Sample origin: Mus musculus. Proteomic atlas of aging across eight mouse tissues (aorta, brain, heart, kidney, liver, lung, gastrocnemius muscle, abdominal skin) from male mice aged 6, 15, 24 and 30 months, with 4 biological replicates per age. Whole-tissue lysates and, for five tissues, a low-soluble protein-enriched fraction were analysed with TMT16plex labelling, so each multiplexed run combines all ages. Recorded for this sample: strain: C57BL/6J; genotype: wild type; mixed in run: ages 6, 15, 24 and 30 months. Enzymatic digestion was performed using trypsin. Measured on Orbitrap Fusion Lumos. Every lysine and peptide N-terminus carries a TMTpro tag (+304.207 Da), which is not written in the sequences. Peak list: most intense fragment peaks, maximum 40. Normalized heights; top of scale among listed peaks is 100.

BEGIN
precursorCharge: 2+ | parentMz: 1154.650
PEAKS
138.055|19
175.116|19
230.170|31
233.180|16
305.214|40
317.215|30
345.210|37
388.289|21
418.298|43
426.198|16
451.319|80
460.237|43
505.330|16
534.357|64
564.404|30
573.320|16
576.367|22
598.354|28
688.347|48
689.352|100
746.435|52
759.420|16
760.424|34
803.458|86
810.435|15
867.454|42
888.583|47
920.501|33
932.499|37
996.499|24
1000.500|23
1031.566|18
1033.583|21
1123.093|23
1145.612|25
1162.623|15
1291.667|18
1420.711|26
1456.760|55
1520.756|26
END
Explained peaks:
- y1+, 451.32
- y2+, 564.40
- y6+, 888.58
- y11++, 759.42
- b1+, 418.30
- b2+, 505.33
- b3+, 576.37
- b7+, 920.50
- b8+, 1033.58
- b9+, 1162.62
- b10+, 1291.67
- b11+, 1420.71
- intact tag, 305.21
Match: ISATGGEIEEEPAGVLK (prob. 99%)
PTMs: only the fixed ones
Formula: C89[13C]14H172N20[15N]4O34
Calculated monoisotopic mass: 2307.2819 Da
Intensity explained: 30%
Taxon: Mus musculus